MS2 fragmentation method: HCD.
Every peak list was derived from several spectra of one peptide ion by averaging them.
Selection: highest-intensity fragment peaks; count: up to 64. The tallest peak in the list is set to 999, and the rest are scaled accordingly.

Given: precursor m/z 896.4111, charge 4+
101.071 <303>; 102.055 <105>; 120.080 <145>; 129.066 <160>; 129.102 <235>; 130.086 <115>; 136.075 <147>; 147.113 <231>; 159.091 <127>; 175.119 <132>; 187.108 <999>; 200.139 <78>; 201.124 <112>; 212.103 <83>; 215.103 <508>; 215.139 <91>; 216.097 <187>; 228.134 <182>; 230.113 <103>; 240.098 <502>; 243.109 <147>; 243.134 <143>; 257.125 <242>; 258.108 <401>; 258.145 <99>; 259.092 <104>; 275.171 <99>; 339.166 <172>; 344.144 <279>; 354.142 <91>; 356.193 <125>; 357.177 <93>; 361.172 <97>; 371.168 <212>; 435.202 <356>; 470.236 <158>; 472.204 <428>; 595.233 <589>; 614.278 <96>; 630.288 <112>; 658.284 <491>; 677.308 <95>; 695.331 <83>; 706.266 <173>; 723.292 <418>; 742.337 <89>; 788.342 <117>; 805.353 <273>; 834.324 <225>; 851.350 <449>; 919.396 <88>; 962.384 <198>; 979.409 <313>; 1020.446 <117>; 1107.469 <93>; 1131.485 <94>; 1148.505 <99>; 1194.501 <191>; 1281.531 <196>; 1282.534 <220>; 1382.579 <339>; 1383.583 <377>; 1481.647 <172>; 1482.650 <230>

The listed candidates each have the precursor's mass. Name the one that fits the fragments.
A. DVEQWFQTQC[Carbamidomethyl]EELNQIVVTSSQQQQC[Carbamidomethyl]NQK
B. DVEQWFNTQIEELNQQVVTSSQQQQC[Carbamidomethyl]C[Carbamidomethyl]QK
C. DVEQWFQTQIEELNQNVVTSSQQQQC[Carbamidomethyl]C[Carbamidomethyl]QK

B; DVEQWFNTQIEELNQQVVTSSQQQQC[Carbamidomethyl]C[Carbamidomethyl]QK.

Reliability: confident
Fragment matches:
  187.108 a2
  595.233 y4
  215.103 b2
  240.098 int. EQ-18
  658.284 b5
  851.350 y6
  472.204 b4
  723.292 y5
  258.108 int. EQ
  1383.583 y11 13C
  435.202 y3
  1382.579 y11
  979.409 y7
  101.071 immonium Q
  344.144 b3
  805.353 b6
  257.125 int. QQ
  129.102 y1-18
  147.113 y1
  1482.650 y12 13C
  834.324 y6-17
  1282.534 y10 13C
  371.168 int. NQQ
  962.384 y7-17
  1281.531 y10
  1194.501 y9
  216.097 int. NT
  228.134 int. LN
  706.266 y5-17
  1481.647 y12
  339.166 int. VEQ-18
  470.236 int. NQQV
  243.109 int. NQ
  120.080 immonium F
  243.134 int. IE
  159.091 immonium W
  356.193 int. LNQ
  1020.446 b8
  130.086 y1-17
  630.288 a5
  201.124 int. VT
  102.055 immonium E
  259.092 int. EE
  230.113 int. TQ
  275.171 y2
  258.145 y2-17
  1148.505 b9
  1131.485 b9-17
  357.177 int. VEQ
  1107.469 y8
  215.139 int. IE-28
  919.396 b7
  212.103 int. TQ-18
  200.139 int. LN-28